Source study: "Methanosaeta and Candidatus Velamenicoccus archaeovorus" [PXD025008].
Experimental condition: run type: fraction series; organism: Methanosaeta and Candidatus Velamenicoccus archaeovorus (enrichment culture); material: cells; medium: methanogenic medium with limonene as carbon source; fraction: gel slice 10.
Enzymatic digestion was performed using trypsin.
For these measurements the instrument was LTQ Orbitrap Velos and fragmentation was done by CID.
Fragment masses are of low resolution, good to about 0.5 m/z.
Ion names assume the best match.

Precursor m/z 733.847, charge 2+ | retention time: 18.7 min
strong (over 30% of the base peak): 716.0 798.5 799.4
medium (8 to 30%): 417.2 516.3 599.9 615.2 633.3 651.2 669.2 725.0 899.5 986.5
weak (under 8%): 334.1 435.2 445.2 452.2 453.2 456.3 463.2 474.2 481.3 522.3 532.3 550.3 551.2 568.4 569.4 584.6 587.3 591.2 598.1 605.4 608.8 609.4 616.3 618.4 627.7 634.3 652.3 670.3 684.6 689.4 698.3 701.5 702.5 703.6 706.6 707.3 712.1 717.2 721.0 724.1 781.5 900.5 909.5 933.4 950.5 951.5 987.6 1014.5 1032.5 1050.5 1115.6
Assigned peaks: 334.1 b3-H2O, 417.2 y3, 453.2 a4, 463.2 b4-H2O, 481.3 b4, 516.3 y4, 550.3 b5-H2O, 568.4 b5, 599.9 y11-H2O^2+, 608.8 y11^2+, 651.2 b6-H2O, 669.2 b6, 670.3 b6 13C, 701.5 y6, 702.5 y6 13C, 725.0 precursor-H2O^2+, 781.5 y7-NH3, 798.5 y7, 799.4 y7 13C, 899.5 y8, 900.5 y8 13C, 933.4 b9-H2O, 951.5 b9, 986.5 y9, 987.6 y9 13C, 1032.5 b10-H2O, 1050.5 b10, 1115.6 y10
Proposed peptide: YSTESTPGQVNQR [secure, 99%]
Modified residues: none
Elemental formula: C60H95N19O24
Calculated monoisotopic mass: 1465.6797 Da
Intensity explained: 61%
Precursor neutral mass: 1465.679 Da